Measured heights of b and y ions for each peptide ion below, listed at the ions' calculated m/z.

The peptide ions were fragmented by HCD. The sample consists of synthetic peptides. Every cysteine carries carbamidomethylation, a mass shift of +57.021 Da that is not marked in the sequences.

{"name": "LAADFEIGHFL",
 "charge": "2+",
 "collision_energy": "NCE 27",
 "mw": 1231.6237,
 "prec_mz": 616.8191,
 "masses": [132.102, 185.128, 256.166, 279.170, 371.193, 416.229, 431.727, 473.251, 477.738, 518.261, 524.759, 551.272, 560.277, 586.335, 647.304, 715.377, 760.388, 817.409, 862.446, 954.468, 977.473, 1048.510, 1101.536, 1119.547],
 "heights": [0.99, 90.28, 15.42, 5.58, 18.23, 8.07, 5.55, 32.13, 4.68, 4.76, 4.75, 3.74, 4.35, 27.05, 9.88, 27.47, 2.98, 1.35, 35.91, 5.11, 41.58, 100.00, 2.38, 32.64],
 "assignment": ["y1", "b2", "b3", "y2", "b4", "y3", "y7^2+", "y4", "b9^2+", "b5", "y9^2+", "b10^2+", "y10^2+", "y5", "b6", "y6", "b7", "b8", "y7", "b9", "y8", "y9", "b10", "y10"]}

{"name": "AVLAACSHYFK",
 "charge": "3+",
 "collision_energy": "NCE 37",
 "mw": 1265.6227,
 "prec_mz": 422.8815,
 "masses": [147.113, 171.113, 284.197, 294.181, 297.655, 341.171, 421.187, 456.705, 457.245, 492.224, 594.303, 681.336, 841.366, 912.403, 983.440],
 "heights": [74.95, 100.00, 8.16, 49.10, 5.14, 3.52, 29.57, 24.28, 61.87, 5.68, 39.65, 56.35, 49.73, 45.68, 26.61],
 "assignment": ["y1", "b2", "b3", "y2", "y4^2+", "y5^2+", "y6^2+", "y7^2+", "y3", "y8^2+", "y4", "y5", "y6", "y7", "y8"]}

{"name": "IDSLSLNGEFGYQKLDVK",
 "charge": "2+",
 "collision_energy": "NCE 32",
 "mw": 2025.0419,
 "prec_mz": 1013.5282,
 "masses": [147.113, 229.118, 246.181, 316.150, 361.208, 602.387, 950.531, 1097.599, 1283.663, 1397.706, 1597.822],
 "heights": [25.61, 58.94, 65.33, 100.00, 15.88, 21.34, 29.35, 56.20, 52.10, 93.12, 25.76],
 "assignment": ["y1", "b2", "y2", "b3", "y3", "y5", "y8", "y9", "y11", "y12", "y14"]}

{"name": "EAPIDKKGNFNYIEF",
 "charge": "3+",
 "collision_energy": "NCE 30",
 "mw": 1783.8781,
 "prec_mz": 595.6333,
 "masses": [166.086, 201.087, 295.129, 298.140, 411.224, 607.812, 689.344, 745.886, 792.906, 810.407, 828.425],
 "heights": [100.00, 9.27, 6.92, 3.65, 0.68, 2.56, 5.05, 3.25, 3.59, 3.51, 1.04],
 "assignment": ["y1", "b2", "y2", "b3", "b4", "b11^2+", "b12^2+", "b13^2+", "y13^2+", "b14^2+", "y14^2+"]}

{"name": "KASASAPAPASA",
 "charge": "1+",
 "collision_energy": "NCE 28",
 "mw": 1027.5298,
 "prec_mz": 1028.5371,
 "masses": [200.139, 287.171, 345.177, 358.208, 416.214, 445.241, 513.267, 516.278, 584.304, 613.330, 671.336, 684.367, 742.373, 781.420, 829.405, 852.457, 900.442, 939.489],
 "heights": [1.32, 1.37, 55.13, 5.10, 3.54, 6.31, 92.33, 90.48, 22.81, 10.16, 6.43, 100.00, 1.68, 4.20, 3.61, 24.67, 4.03, 21.09],
 "assignment": ["b2", "b3", "y4", "b4", "y5", "b5", "y6", "b6", "y7", "b7", "y8", "b8", "y9", "b9", "y10", "b10", "y11", "b11"]}

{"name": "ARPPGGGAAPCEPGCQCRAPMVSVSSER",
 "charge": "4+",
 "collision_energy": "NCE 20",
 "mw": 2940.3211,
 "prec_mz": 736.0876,
 "masses": [228.146, 332.680, 368.198, 416.725, 478.226, 496.247, 496.740, 561.261, 577.294, 607.612, 650.954, 664.353, 718.314, 735.390, 759.999, 760.008, 833.877, 862.387, 910.914, 975.435, 975.928, 991.488, 1055.450, 1089.974, 1103.977, 1121.516, 1139.495, 1139.508],
 "heights": [2.73, 9.91, 32.93, 3.47, 3.82, 3.04, 7.53, 25.20, 2.77, 39.79, 2.59, 26.10, 6.49, 100.00, 12.21, 12.21, 2.25, 4.33, 73.19, 12.20, 19.65, 3.00, 7.91, 2.73, 50.49, 15.45, 3.04, 3.04],
 "assignment": ["b2", "b8^2+", "b9^2+", "b10^2+", "y4", "y9^2+", "b11^2+", "b12^2+", "y5", "y16^3+", "b19^3+", "b8", "b15^2+", "b9", "y20^3+", "b22^3+", "y14^2+", "y15^2+", "y16^2+", "y17^2+", "b19^2+", "y9", "y18^2+", "b21^2+", "y19^2+", "b12", "y20^2+", "b22^2+"]}

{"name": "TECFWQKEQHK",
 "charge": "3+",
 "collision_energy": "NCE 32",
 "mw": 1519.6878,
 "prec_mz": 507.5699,
 "masses": [147.113, 231.098, 284.172, 335.188, 391.128, 399.217, 412.230, 492.257, 538.197, 541.273, 555.240, 565.791, 645.806, 669.368, 687.798, 710.327, 724.276, 797.426, 983.506, 1109.472, 1130.574],
 "heights": [30.18, 52.39, 26.66, 5.45, 8.51, 2.75, 10.61, 28.00, 1.62, 25.10, 0.98, 34.84, 100.00, 31.91, 0.92, 30.20, 1.44, 18.75, 22.55, 0.77, 3.61],
 "assignment": ["y1", "b2", "y2", "y5^2+", "b3", "y6^2+", "y3", "y7^2+", "b4", "y4", "b8^2+", "y8^2+", "y9^2+", "y5", "b10^2+", "y10^2+", "b5", "y6", "y7", "b8", "y8"]}

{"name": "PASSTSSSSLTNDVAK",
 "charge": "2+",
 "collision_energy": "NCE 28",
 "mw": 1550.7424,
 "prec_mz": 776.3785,
 "masses": [147.113, 169.097, 218.150, 256.129, 317.218, 343.161, 432.245, 444.209, 531.241, 546.288, 618.273, 647.336, 692.334, 705.305, 727.852, 760.420, 847.452, 905.421, 934.484, 1006.469, 1021.516, 1108.548, 1209.596, 1235.539, 1296.628, 1334.607, 1383.660, 1405.644, 1454.697],
 "heights": [33.40, 100.00, 47.63, 76.07, 24.23, 27.95, 12.30, 27.12, 16.53, 23.63, 25.49, 38.92, 6.20, 6.84, 8.47, 19.43, 42.21, 10.02, 59.18, 7.84, 78.08, 89.11, 46.24, 18.23, 37.33, 10.04, 98.49, 5.58, 33.72],
 "assignment": ["y1", "b2", "y2", "b3", "y3", "b4", "y4", "b5", "b6", "y5", "b7", "y6", "y14^2+", "b8", "y15^2+", "y7", "y8", "b10", "y9", "b11", "y10", "y11", "y12", "b13", "y13", "b14", "y14", "b15", "y15"]}

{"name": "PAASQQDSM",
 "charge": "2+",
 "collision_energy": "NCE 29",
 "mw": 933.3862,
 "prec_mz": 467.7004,
 "masses": [150.058, 169.097, 237.090, 240.134, 327.166, 455.225, 583.283, 698.310, 785.342],
 "heights": [100.00, 23.91, 53.08, 38.35, 21.30, 36.47, 23.38, 46.92, 10.47],
 "assignment": ["y1", "b2", "y2", "b3", "b4", "b5", "b6", "b7", "b8"]}

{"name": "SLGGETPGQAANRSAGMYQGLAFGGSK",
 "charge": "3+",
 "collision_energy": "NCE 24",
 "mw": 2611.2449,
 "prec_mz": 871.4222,
 "masses": [147.113, 201.123, 258.145, 315.166, 348.188, 432.732, 444.209, 495.256, 545.257, 566.293, 620.307, 679.377, 699.331, 699.342, 727.853, 736.399, 793.373, 822.402, 857.920, 864.457, 893.439, 898.427, 957.468, 985.979, 1027.521, 1034.505, 1085.029, 1149.550, 1178.061, 1206.572, 1215.583],
 "heights": [1.53, 16.08, 3.46, 2.74, 2.77, 1.22, 6.32, 3.17, 11.67, 3.21, 1.09, 1.11, 2.32, 2.32, 1.33, 6.30, 3.06, 5.34, 7.21, 2.84, 11.43, 1.77, 2.96, 6.29, 4.53, 100.00, 29.52, 5.30, 6.04, 36.52, 3.97],
 "assignment": ["y1", "b2", "b3", "b4", "y4", "y9^2+", "b5", "y5", "b6", "y6", "b13^2+", "y7", "b8", "b15^2+", "b16^2+", "y8", "b17^2+", "y16^2+", "y17^2+", "y9", "y18^2+", "b10", "y19^2+", "y20^2+", "y10", "y21^2+", "y22^2+", "y23^2+", "y24^2+", "y25^2+", "y12"]}

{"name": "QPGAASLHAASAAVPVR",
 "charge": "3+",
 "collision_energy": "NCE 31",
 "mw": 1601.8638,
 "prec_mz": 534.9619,
 "masses": [175.119, 186.124, 226.119, 283.140, 371.240, 470.309, 489.778, 496.251, 541.346, 546.320, 589.836, 612.383, 625.354, 665.349, 689.383, 699.415, 770.452, 841.489, 978.548],
 "heights": [22.67, 12.66, 8.04, 4.68, 100.00, 36.67, 66.36, 4.97, 67.68, 6.71, 55.37, 35.86, 66.16, 11.91, 91.06, 82.86, 86.08, 79.10, 10.54],
 "assignment": ["y1", "y3^2+", "b2", "b3", "y3", "y4", "y10^2+", "b11^2+", "y5", "y11^2+", "y12^2+", "y6", "y13^2+", "b15^2+", "y15^2+", "y7", "y8", "y9", "y10"]}

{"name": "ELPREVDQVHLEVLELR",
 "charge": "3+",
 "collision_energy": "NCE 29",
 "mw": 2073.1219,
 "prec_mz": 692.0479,
 "masses": [175.119, 243.134, 288.203, 417.246, 484.246, 496.288, 504.795, 530.330, 533.780, 554.330, 602.309, 618.359, 629.398, 658.852, 723.373, 724.399, 758.441, 772.907, 829.449, 839.426, 871.525, 893.970, 916.505, 967.484, 1008.584, 1066.553, 1107.652, 1203.612],
 "heights": [21.90, 9.97, 78.91, 6.76, 11.19, 6.60, 80.76, 19.45, 3.37, 11.10, 100.00, 23.40, 31.98, 41.80, 62.06, 3.81, 93.95, 39.79, 25.83, 51.90, 98.93, 59.67, 20.96, 41.09, 40.36, 90.09, 4.53, 4.55],
 "assignment": ["y1", "b2", "y2", "y3", "b8^2+", "b4", "y8^2+", "y4", "b9^2+", "y9^2+", "b10^2+", "y10^2+", "y5", "b11^2+", "b12^2+", "b6", "y6", "b13^2+", "b14^2+", "b7", "y7", "b15^2+", "y15^2+", "b8", "y8", "b9", "y9", "b10"]}

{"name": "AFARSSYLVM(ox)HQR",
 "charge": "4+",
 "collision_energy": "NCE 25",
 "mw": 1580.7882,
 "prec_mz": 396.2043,
 "masses": [147.417, 175.119, 219.113, 220.622, 294.140, 303.178, 343.674, 400.216, 431.556, 440.236, 455.235, 481.747, 504.258, 525.263, 568.779, 587.272, 620.315, 682.349, 686.340, 783.378, 799.424],
 "heights": [0.89, 10.20, 7.50, 4.79, 7.85, 11.81, 9.92, 7.87, 2.35, 29.86, 100.00, 3.07, 69.09, 1.47, 0.89, 27.03, 1.15, 0.74, 12.08, 1.77, 1.64],
 "assignment": ["y3^3+", "y1", "b2", "y3^2+", "y4^2+", "y2", "y5^2+", "y6^2+", "y10^3+", "y3", "y11^3+", "y7^2+", "y12^3+", "y8^2+", "y9^2+", "y4", "b6", "y11^2+", "y5", "b7", "y6"]}